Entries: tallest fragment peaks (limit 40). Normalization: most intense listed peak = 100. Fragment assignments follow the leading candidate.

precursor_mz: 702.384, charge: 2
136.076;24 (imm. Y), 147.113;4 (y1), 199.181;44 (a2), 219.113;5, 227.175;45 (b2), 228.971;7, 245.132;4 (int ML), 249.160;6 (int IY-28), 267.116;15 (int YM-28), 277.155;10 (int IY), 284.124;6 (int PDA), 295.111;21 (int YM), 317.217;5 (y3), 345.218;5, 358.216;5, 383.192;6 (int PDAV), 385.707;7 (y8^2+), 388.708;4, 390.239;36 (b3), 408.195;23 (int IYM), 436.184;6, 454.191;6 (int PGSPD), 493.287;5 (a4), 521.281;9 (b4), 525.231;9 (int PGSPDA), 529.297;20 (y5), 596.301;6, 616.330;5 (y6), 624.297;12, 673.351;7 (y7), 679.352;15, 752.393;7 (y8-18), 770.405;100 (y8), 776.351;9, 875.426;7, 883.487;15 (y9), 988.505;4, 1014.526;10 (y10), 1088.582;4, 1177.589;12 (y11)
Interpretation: IIYMLPGSPDAVK, 99%
Chemical formula: C65H106N14O18S
Monoisotopic mass: 1402.7530 Da
Intensity explained: 84%
Bonds covered: 9 of 12
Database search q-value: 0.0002
Observed mass: 1402.753 Da
Residues whose order the peaks leave open: P9-D10, A11-V12

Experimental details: Experimental condition: organism: Metallosphaera javensis; material: whole cells; treatment: none (host monoculture). Proteolysis was carried out with trypsin. For these measurements the instrument was Orbitrap Exploris 480 and fragmentation was done by HCD.